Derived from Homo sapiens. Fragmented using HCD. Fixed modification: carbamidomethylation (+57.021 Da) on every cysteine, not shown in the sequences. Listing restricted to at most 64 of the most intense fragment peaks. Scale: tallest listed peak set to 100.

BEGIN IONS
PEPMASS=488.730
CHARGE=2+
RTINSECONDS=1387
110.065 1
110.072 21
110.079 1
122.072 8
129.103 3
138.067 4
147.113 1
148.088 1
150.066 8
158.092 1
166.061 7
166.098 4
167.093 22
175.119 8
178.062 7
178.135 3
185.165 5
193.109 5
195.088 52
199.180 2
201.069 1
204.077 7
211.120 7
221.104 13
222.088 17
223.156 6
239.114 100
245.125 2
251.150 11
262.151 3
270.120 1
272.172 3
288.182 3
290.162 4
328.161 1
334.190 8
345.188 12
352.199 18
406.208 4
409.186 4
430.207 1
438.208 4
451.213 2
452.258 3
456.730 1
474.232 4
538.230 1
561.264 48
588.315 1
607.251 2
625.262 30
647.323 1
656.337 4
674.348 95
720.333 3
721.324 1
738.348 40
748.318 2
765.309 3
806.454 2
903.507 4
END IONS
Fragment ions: {"y1+ +R": 175.119, "y2+ +S": 262.151, "y3+ +M[Oxidation]": 409.186, "y4+ +E": 538.230, "y5+ +S": 625.262, "y6+ +L": 738.348, "y7++ +H": 438.208, "b2+ +TH": 239.114, "b3+ +L": 352.199, "y1-NH3+": 158.092, "y2-NH3+": 245.125, "y3-CH4SO+": 345.188, "y4-CH4SO+": 474.232, "y5-CH4SO+": 561.264, "y5-H2O+": 607.251, "y6-CH4SO+": 674.348, "y6-H2O+": 720.333, "y6-NH3+": 721.324, "y7-CH4SO++": 406.208, "b2-H2O+": 221.104, "b3-H2O+": 334.190, "a2+": 211.120, "precursor-CH4SO++": 456.730, "internal HL-CO": 223.156, "internal HL": 251.150, "imm H": 110.072}
Putative IDs:
* THLSEM[Oxidation]SR	0.99
PTMs: oxidation on M6 | Elemental formula: C38H65N13O15S | Calculated monoisotopic mass: 975.4444 Da | Observed mass: 975.445 Da